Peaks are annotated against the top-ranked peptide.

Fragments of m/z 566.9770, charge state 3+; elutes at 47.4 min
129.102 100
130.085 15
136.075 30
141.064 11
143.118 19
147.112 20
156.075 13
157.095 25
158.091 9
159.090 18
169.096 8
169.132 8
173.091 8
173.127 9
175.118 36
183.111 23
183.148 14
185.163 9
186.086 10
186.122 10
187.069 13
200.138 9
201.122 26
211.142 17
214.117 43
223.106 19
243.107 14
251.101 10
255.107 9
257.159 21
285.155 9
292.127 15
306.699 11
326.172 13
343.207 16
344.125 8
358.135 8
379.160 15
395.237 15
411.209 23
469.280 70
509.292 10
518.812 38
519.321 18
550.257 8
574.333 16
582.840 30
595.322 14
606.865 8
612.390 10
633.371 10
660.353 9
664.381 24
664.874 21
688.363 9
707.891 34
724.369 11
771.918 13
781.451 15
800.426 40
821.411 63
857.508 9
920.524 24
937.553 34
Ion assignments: 175.118: y1 +R, 343.207: y3 +PA, 612.390: y5 +IR, 306.699: y5²⁺, 937.553: y8 +PVE, 469.280: y8²⁺, 518.812: y9²⁺ +V, 582.840: y10²⁺ +Q, 664.381: y11²⁺ +Y, 707.891: y12²⁺ +S, 771.918: y14²⁺ +GA, 800.426: y15²⁺ +G, 157.095: b2 +VG, 214.117: b3 +G, 285.155: b4 +A, 158.091: y1-NH3, 920.524: y8-NH3, 574.333: y10-NH3²⁺, 129.102: a2, 186.122: a3, 257.159: a4, 169.096: internal-PA, 186.086: internal-GGA, 223.106: internal-SY-CO, 251.101: internal-SY, 292.127: internal-YQ, 379.160: internal-SYQ, 136.075: immonium Y
Top hit: VGGASYQVPVEIRPAR (prob. 99%)
PTMs: none; Chemical formula: C75H123N23O22; Monoisotopic mass: 1697.9213 Da; Error: -7.1 ppm; Matched intensity: 58%; From protein: Small ribosomal subunit protein uS7 (rpsG, A0A0K2G9L3); Taxon: Nitrospira moscoviensis; Residues whose order the peaks leave open: P9-E11, I12-R13, P14-A15

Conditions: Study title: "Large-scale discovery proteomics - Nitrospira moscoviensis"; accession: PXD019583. The sample material stems from Nitrospira moscoviensis. Conditions of this sample: run type: fraction series; strain: M-1; genome: NZ_CP011801.1; material: cells; medium: NOB mineral salts medium with nitrite; setting: membrane bioreactor, steady state; extract: soluble protein fraction, high pH reversed-phase fractionated; fraction: high pH fraction 4. The protease used was trypsin. The experiment used Q Exactive as its mass spectrometer.